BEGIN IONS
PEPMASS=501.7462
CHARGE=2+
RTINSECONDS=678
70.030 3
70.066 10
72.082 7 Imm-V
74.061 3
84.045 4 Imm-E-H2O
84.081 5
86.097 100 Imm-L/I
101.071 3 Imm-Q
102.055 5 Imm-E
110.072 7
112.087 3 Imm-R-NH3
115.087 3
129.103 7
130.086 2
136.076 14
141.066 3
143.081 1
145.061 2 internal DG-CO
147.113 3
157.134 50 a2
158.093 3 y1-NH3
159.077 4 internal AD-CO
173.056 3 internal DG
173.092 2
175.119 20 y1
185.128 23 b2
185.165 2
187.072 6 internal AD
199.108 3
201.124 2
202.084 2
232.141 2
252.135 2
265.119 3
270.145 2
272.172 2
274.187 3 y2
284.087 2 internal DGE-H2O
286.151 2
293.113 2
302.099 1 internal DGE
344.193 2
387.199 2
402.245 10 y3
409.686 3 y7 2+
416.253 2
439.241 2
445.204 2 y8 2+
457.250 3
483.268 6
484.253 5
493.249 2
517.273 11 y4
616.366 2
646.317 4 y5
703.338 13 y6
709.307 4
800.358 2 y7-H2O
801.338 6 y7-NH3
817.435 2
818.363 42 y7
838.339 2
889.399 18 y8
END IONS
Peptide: LADGEDQVR (0.99)
Mods: none; Error: +0.1 ppm; Share of listed intensity explained: 75%; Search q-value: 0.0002; From protein: Aminopeptidase (MXAN_6822, Q1CXD4); Position in protein: 602-610; Organism: Myxococcus xanthus; Observed mass: 1001.478 Da

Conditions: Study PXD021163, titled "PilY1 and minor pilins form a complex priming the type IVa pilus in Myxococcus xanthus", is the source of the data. The sample is from Myxococcus xanthus DK 1622. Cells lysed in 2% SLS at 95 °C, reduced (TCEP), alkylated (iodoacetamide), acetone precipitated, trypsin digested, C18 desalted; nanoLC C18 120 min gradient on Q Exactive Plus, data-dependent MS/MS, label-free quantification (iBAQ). Recorded for this sample: strain: DK1622 derivative. Digestion: trypsin.